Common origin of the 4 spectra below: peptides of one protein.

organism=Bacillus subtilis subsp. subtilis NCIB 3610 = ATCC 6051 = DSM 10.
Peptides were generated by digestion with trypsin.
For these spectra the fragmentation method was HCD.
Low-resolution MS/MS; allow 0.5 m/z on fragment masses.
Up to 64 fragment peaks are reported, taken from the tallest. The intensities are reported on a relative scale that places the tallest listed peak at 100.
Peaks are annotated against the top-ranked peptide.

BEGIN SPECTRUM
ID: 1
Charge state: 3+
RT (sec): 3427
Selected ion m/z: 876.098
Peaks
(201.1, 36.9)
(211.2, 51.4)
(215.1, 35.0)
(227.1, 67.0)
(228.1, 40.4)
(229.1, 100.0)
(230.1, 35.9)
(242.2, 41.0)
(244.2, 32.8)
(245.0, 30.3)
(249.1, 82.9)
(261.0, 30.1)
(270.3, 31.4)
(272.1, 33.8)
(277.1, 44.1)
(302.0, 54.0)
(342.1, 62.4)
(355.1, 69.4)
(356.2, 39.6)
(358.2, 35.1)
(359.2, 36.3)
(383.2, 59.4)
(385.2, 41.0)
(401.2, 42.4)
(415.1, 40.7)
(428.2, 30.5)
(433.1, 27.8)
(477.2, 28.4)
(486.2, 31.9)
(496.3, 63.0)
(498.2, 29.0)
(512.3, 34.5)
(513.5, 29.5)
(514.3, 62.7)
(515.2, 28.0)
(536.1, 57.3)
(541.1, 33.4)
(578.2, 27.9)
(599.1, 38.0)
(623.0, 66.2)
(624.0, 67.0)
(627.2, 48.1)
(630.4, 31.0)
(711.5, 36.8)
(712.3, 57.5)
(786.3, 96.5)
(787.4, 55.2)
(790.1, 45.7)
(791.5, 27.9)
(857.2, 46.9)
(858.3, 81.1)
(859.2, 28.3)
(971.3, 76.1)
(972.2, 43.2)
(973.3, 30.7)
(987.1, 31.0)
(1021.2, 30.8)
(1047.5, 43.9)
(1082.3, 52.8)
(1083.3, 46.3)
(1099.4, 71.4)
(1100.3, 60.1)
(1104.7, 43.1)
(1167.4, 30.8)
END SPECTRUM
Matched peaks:
536.1: y4
623.0: y5 +S
786.3: y6 +Y
857.2: y7 +A
971.3: y8 +N
1099.4: y9 +Q
302.0: b3 +EDG
401.2: b4 +V
514.3: b5 +L
627.2: b6 +I
790.1: b7 +Y
477.2: y8-H2O²⁺
515.2: b5 13C
787.4: y6 13C
972.2: y8 13C
1100.3: y9 13C
Best hit: EDGVLIYIGDEPLLQNAYSC[+57.0215]QTK, probability 99%

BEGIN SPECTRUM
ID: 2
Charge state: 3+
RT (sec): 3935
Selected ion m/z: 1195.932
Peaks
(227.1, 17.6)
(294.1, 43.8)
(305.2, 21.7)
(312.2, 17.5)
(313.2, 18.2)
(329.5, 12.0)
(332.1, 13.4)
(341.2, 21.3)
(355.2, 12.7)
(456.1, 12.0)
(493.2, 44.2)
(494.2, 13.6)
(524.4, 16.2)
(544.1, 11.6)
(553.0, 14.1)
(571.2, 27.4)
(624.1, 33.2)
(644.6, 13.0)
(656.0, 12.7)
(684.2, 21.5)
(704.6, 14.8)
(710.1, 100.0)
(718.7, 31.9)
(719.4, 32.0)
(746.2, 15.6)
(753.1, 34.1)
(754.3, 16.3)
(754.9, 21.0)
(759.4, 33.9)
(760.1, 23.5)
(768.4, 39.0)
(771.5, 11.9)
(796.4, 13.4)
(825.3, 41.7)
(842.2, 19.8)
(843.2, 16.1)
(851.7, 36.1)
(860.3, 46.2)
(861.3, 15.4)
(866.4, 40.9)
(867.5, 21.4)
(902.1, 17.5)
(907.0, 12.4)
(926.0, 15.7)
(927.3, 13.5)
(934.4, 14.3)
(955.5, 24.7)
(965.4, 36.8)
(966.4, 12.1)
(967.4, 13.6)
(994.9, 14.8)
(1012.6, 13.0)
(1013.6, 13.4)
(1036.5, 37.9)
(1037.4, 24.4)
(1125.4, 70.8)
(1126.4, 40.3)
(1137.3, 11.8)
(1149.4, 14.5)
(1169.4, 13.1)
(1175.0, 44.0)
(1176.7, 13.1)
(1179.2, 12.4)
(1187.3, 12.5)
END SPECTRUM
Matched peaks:
305.2: y3 +SAK
493.2: y5 +GM
624.1: y6 +M
753.1: y7 +E
866.4: y8 +L
965.4: y9 +V
1036.5: y10 +A
1149.4: y11 +I
842.2: b8
955.5: b9 +I
1012.6: b10 +G
1125.4: b11 +L
719.4: b14²⁺ +PLT
768.4: b15²⁺ +V
825.3: b16²⁺ or b8-NH3
860.3: b17²⁺ or y16²⁺
934.4: y17²⁺ or b18²⁺
494.2: y5 13C
754.3: y7 13C
867.5: y8 13C
966.4: y9 13C
1037.4: y10 13C
1126.4: b11 13C
Best hit: TGGNFNNHIGLPLTVLAM[+15.9949]PENTEIAVLEMGMSAK, probability 99%

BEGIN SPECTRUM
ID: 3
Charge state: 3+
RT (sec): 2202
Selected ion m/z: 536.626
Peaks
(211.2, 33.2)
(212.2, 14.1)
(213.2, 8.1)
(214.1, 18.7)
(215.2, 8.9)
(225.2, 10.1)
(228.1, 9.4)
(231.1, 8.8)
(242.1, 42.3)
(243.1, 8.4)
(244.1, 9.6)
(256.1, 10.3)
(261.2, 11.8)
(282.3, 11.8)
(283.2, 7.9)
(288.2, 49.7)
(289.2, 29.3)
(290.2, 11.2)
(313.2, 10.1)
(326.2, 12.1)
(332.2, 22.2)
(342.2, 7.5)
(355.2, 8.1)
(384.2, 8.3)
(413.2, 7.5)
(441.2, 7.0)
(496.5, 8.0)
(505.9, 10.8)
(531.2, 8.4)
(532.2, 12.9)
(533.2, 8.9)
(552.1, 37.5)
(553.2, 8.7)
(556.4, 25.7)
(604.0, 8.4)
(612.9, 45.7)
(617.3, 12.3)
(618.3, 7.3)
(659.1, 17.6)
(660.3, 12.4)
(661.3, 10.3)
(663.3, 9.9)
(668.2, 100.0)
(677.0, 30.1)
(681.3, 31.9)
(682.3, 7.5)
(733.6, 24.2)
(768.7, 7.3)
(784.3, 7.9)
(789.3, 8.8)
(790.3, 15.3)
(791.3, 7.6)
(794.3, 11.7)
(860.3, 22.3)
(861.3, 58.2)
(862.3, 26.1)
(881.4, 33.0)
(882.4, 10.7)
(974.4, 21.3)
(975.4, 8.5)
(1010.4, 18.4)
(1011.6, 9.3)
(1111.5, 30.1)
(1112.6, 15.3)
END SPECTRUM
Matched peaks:
332.2: y3 +GKK
552.1: y5 +GY
681.3: y6 +E
794.3: y7 +L
881.4: y8 +S
441.2: y8²⁺
1010.4: y9 +E
505.9: y9²⁺
1111.5: y10 +T
556.4: y10²⁺
612.9: y11²⁺ +L
677.0: y12²⁺ +Q
733.6: y13²⁺ +I
768.7: y14²⁺ +A
256.1: b3 +AAI
384.2: b4 +Q
663.3: y6-H2O
355.2: b7-H2O²⁺
228.1: a3
553.2: y5 13C
682.3: y6 13C
882.4: y8 13C
1011.6: y9 13C
1112.6: y10 13C
Best hit: AAIQLTESLEGYGKK, probability 99%

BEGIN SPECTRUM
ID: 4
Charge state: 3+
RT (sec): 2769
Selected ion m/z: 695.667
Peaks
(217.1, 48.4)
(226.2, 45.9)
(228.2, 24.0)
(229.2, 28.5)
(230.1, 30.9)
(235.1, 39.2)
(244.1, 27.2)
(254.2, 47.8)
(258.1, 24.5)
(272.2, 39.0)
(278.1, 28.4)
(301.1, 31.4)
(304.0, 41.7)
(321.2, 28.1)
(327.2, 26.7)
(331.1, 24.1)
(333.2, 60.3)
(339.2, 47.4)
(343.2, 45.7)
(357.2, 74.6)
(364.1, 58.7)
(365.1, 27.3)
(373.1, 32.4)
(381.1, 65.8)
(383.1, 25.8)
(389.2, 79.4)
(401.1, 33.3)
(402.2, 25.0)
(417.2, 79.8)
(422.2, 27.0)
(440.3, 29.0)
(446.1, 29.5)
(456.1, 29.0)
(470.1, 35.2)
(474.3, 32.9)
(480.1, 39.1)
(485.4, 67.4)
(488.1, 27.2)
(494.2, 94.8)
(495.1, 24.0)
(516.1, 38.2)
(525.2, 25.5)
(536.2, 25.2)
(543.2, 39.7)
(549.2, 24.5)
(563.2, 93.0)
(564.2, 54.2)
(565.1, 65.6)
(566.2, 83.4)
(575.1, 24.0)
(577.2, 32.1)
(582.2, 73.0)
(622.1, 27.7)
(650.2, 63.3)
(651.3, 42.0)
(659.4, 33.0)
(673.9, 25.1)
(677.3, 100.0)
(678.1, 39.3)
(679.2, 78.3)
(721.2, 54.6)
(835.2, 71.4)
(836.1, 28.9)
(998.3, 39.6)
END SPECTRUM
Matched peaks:
278.1: y2 +MK
365.1: y3 +S
563.2: y5 +PT
650.2: y6 +S
721.2: y7 +A
835.2: y8 +N
998.3: y9 +Y
304.0: b3 +TDS
456.1: b5-H2O
673.9: b13-H2O²⁺
446.1: a5
836.1: y8 13C
Best hit: TDSGLSIINDAYNASPTSMK, probability 99%

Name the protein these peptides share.
UDP-N-acetylmuramoyl-tripeptide--D-alanyl-D-alanine ligase (murF, P96613).

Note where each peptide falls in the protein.
TGGNFNNHIGLPLTVLAMPENTEIAVLEMGMSAK (137-170), EDGVLIYIGDEPLLQNAYSCQTK (217-239), TDSGLSIINDAYNASPTSMK (321-340), AAIQLTESLEGYGKK (341-355).

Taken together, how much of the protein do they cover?
The covered part amounts to 92 of 457 residues (20%).